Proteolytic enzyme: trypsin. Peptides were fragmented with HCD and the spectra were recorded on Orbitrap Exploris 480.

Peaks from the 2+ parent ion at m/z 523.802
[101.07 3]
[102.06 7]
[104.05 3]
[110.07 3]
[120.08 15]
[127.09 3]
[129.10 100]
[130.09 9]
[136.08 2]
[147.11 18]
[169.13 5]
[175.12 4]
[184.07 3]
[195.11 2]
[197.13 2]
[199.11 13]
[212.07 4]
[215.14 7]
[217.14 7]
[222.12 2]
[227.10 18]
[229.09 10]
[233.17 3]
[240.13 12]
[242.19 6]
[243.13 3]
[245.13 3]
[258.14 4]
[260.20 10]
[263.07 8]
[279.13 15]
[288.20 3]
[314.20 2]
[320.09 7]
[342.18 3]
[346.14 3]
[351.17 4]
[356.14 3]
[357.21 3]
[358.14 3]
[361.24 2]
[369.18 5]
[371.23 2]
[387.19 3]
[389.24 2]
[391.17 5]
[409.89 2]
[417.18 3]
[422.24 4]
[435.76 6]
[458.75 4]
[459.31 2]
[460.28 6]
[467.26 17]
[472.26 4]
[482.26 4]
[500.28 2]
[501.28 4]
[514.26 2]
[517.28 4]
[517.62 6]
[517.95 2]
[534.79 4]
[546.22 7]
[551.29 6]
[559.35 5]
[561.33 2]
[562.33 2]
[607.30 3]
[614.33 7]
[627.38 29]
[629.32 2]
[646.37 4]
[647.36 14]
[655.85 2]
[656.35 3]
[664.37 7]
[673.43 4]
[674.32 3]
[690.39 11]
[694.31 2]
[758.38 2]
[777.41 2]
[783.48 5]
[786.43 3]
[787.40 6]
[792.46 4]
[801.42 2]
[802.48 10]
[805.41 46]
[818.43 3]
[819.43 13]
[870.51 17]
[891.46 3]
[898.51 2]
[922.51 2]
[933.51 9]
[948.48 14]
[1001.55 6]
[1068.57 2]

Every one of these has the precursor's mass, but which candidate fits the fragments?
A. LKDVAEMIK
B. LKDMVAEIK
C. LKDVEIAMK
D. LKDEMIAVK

Option B, LKDMVAEIK.

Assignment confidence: confident, 99%
Assigned peaks: 102.06 is imm. E, 104.05 is imm. M, 129.10 is y1-H2O, 130.09 is y1-NH3, 147.11 is y1, 242.19 is b2, 260.20 is y2, 346.14 is int(DMV), 357.21 is b3, 371.23 is y3-H2O, 389.24 is y3, 417.18 is int(DMVA), 458.75 is y8-NH3 2+, 460.28 is y4, 467.26 is y8 2+, 559.35 is y5, 690.39 is y6, 787.40 is b7, 805.41 is y7, 933.51 is y8